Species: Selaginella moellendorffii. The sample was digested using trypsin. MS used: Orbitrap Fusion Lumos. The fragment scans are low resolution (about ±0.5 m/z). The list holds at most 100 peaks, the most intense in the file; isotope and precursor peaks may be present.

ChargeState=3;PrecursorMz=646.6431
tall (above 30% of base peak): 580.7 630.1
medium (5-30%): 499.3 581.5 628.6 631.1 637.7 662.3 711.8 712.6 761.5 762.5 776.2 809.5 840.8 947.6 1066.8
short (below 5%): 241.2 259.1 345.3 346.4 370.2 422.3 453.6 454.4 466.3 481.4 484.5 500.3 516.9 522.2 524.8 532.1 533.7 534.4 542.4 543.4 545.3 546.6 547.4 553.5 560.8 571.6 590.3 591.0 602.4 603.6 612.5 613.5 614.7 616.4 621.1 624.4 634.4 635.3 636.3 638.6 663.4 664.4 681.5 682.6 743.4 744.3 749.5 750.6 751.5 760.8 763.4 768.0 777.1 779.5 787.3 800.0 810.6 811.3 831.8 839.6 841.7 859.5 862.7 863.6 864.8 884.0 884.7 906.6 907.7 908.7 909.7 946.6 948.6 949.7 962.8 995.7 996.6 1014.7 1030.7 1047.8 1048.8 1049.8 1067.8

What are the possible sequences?
#1 EEEEYVPRPYVGKEDV	confident, 99%

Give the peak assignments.
580.7 y10^2, 630.1 y11^2, 711.8 y12^2, 761.5 b6-H2O, 662.3 b5-H2O, 840.8 y14^2, 776.2 y13^2, 499.3 b4-H2O, 762.5 b6-H2O 13C, 809.5 y7, 663.4 b5-H2O 13C, 906.6 y8, 810.6 y7 13C, 779.5 b6, 500.3 b4-H2O 13C, 241.2 b2-H2O, 259.1 b2, 907.7 y8 13C

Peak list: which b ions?
b2 and b6.

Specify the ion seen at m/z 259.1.
The m/z 259.1 peak is b2, meaning the first 2 residues (EE), charge 1+.

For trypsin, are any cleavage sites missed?
1 (after K13).

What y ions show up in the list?
y7, y8, y10, y11, y12, y13 and y14.